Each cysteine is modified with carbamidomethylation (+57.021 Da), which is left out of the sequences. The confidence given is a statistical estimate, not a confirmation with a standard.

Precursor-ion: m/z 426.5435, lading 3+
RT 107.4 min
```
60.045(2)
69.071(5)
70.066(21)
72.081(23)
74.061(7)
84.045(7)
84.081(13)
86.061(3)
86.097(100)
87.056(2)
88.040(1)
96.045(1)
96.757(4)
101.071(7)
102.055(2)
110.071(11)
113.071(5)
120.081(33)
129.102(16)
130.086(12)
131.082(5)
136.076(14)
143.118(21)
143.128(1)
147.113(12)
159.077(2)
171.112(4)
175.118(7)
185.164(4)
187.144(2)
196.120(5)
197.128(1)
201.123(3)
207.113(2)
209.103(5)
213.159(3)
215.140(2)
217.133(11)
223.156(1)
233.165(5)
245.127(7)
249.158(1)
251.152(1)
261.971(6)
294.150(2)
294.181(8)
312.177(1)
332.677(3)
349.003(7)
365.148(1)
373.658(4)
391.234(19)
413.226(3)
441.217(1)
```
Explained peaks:
70.066	Imm-P
74.061	y1++
84.045	Imm-E-H2O
84.081	Imm-K-NH3
86.097	Imm-L/I
88.040	Imm-D
102.055	Imm-E
110.071	Imm-H
120.081	Imm-F
129.102	y1-H2O+
130.086	y1-NH3+
131.082	a2+
136.076	Imm-Y
147.113	y1+
159.077	b2+
196.120	y3++
209.103	internal AH
217.133	internal PF-CO
245.127	internal PF
294.181	y2+
391.234	y3+
Rank 1: GTAHDEYIPFK (75%)
Precursor neutral mass: 1276.609 Da

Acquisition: This sample is of Trichoplax sp. H2 origin. Protease used: trypsin. Spectra were acquired by HCD fragmentation; the instrument was Q Exactive.